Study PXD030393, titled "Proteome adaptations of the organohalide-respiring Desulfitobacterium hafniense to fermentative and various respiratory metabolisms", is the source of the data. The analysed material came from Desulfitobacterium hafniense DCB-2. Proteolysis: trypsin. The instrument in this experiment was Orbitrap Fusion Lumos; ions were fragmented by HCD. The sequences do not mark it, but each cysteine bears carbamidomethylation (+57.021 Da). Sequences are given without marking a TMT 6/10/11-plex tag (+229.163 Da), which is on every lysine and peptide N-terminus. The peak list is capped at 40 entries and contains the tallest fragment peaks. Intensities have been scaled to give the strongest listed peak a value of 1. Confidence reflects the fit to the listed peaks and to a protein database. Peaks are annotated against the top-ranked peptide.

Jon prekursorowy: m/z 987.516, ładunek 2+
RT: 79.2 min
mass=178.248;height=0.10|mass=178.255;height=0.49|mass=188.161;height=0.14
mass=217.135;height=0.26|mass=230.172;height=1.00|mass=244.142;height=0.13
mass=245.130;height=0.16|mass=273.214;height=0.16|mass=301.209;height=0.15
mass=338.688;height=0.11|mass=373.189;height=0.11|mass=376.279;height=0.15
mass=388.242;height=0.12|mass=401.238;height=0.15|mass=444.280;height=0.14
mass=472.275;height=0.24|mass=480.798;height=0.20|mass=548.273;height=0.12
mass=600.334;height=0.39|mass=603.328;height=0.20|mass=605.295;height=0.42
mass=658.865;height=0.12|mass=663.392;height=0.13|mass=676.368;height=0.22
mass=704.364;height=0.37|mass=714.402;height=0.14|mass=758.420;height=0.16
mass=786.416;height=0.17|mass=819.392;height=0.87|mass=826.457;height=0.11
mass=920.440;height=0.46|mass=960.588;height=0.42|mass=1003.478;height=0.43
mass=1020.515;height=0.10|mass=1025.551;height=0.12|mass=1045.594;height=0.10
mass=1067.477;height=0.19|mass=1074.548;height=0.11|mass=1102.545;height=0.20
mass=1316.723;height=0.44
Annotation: 376.279 [y(1)+ +K] | 663.392 [y(4)+ +GTE] | 826.457 [y(5)+ +Y] | 1025.551 [y(7)+ +AQ] | 401.238 [b(2)+ +NG] | 472.275 [b(3)+ +A] | 600.334 [b(4)+ +Q] | 786.416 [b(5)+ +W] | 1020.515 [b(7)+ +YA] | 444.280 [a(3)+] | 758.420 [a(5)+] | 230.172 [intact tag]
Peptide matches:
1) NGAQWYAQYGTEK, 99%
Modified residues: only the fixed ones; Monoisotopic mass: 1973.0049 Da; Explained intensity: 29%; Cleavages seen: 9 of 12; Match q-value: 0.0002; Measured neutral mass: 1973.017 Da